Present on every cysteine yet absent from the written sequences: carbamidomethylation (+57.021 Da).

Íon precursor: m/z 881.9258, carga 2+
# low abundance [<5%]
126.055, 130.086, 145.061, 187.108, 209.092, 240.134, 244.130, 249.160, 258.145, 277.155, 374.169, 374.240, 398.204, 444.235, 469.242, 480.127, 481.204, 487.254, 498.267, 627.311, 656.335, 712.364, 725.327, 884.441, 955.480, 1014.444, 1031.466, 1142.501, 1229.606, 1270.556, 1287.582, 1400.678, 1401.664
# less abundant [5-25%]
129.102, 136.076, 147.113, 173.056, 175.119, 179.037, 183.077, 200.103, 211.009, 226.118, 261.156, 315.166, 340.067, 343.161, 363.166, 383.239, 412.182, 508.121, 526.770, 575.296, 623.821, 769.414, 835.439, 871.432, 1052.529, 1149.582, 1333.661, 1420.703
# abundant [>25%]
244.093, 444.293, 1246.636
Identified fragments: {"244.093": "b2", "1246.636": "y11", "575.296": "y10++", "1149.582": "y10", "173.056": "b1", "623.821": "y11++", "1052.529": "y9", "343.161": "b3", "1420.703": "y13", "769.414": "y6", "175.119": "y1", "412.182": "b4-H2O", "315.166": "a3", "526.770": "y9++", "1333.661": "y12", "240.134": "internal-AVS-H2O", "258.145": "internal-AVS", "1229.606": "y11-NH3", "145.061": "a1", "884.441": "y7", "955.480": "y8", "469.242": "y8-H2O++", "187.108": "internal-VS", "656.335": "y5"}
Suggested sequence: (+43.01)-EAVSSPPPADLCHALR
Estimated probability: 90%
Not ruled out: n/a
Theoretical neutral mass: 1761.8468 Da
Error: -5.5 ppm
Share of listed intensity explained: 46%
Bonds covered: 12 of 15
From protein: Elongation factor 1-beta (EEF1B2, P24534)
Location: 39-54
Organism: Homo sapiens
Observed mass: 1761.837 Da
Residues the ladder does not order: C12-L15

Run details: Species sampled: Homo sapiens. MS2 fragmentation method: HCD.